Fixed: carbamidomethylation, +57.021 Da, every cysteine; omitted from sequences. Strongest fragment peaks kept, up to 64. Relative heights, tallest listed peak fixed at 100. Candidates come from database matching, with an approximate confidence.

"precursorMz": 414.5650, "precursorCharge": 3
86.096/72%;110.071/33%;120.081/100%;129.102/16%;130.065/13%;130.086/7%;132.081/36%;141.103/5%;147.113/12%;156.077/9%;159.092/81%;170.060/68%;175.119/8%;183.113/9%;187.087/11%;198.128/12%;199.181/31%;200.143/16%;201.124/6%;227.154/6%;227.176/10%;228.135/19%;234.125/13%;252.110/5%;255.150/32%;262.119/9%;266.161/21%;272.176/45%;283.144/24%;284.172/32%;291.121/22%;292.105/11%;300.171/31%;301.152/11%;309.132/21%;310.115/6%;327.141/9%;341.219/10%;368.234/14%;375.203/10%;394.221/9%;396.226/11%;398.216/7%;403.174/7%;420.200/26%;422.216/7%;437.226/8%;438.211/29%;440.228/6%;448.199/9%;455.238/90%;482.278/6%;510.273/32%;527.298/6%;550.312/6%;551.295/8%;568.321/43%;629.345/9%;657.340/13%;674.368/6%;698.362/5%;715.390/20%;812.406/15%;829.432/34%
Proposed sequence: WLINFLGNHK
Certainty: 99%
PTMs: none
Molecular formula: C60H88N16O13
Monoisotopic mass: 1240.6717 Da
Error: +1.2 ppm
Matched intensity: 68%
Organism: Toxoplasma gondii
Order not shown by the fragments: W1-L2
Fragment matches:
86.096/72% (imm L/I);110.071/33% (imm H);120.081/100% (imm F);129.102/16% (y1-H2O);130.065/13% (n/a);130.086/7% (y1-NH3);132.081/36% (n/a);141.103/5% (n/a);147.113/12% (y1);156.077/9% (n/a);159.092/81% (imm W);170.060/68% (n/a);175.119/8% (n/a);183.113/9% (n/a);187.087/11% (n/a);198.128/12% (n/a);199.181/31% (int(LI-CO));200.143/16% (n/a);201.124/6% (n/a);227.154/6% (n/a);227.176/10% (int(LI));228.135/19% (int(IN));234.125/13% (int(NF-CO));252.110/5% (int(NH));255.150/32% (n/a);262.119/9% (int(NF));266.161/21% (y2-H2O);272.176/45% (a2);283.144/24% (n/a);284.172/32% (y2);291.121/22% (n/a);292.105/11% (n/a);300.171/31% (b2);301.152/11% (n/a);309.132/21% (int(GNH));310.115/6% (n/a);327.141/9% (n/a);341.219/10% (int(LIN));368.234/14% (n/a);375.203/10% (int(INF));394.221/9% (n/a);396.226/11% (n/a);398.216/7% (y3);403.174/7% (n/a);420.200/26% (n/a);422.216/7% (int(LGNH));437.226/8% (y4-H2O);438.211/29% (y4-NH3);440.228/6% (n/a);448.199/9% (n/a);455.238/90% (y4);482.278/6% (n/a);510.273/32% (b4-NH3);527.298/6% (b4);550.312/6% (n/a);551.295/8% (y5-NH3);568.321/43% (y5);629.345/9% (n/a);657.340/13% (b5-NH3);674.368/6% (b5);698.362/5% (y6-NH3);715.390/20% (y6);812.406/15% (y7-NH3);829.432/34% (y7)

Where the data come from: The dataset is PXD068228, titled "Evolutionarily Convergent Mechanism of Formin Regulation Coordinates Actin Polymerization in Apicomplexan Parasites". Sample origin: Toxoplasma gondii ME49. Sample conditions: strain: ME49; extract: in-gel tryptic digest. enzyme=trypsin. Instrument used: Orbitrap Eclipse.